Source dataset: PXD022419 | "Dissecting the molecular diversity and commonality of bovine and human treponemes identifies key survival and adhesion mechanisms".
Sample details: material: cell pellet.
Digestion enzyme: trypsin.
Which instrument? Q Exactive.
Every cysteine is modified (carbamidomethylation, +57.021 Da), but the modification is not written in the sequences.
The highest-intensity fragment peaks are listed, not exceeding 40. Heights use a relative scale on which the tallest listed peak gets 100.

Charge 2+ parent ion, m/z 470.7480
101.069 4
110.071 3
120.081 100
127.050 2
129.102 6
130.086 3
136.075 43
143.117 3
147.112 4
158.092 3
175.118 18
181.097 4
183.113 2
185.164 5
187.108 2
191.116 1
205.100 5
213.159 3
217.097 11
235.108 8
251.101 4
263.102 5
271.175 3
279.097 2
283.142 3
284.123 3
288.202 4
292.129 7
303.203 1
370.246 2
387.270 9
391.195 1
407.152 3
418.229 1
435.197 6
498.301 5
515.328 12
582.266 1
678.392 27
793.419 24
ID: FDYQVLR (0.99)
Modifications: none
Share of listed intensity explained: 83%
Cleavages seen: 6 of 6
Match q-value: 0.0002
From protein: DNA polymerase I (polA, A0AA87NNY8)
Assigned peaks: 175.118 [y1], 288.202 [y2], 387.270 [y3], 515.328 [y4], 678.392 [y5], 793.419 [y6], 263.102 [b2], 158.092 [y1-NH3], 271.175 [y2-NH3], 370.246 [y3-NH3], 498.301 [y4-NH3], 235.108 [a2], 185.164 [int VL-CO], 213.159 [int VL], 251.101 [int DY-CO], 279.097 [int DY], 292.129 [int YQ], 391.195 [int YQV], 407.152 [int DYQ], 101.069 [imm(Q)], 120.081 [imm(F)], 136.075 [imm(Y)]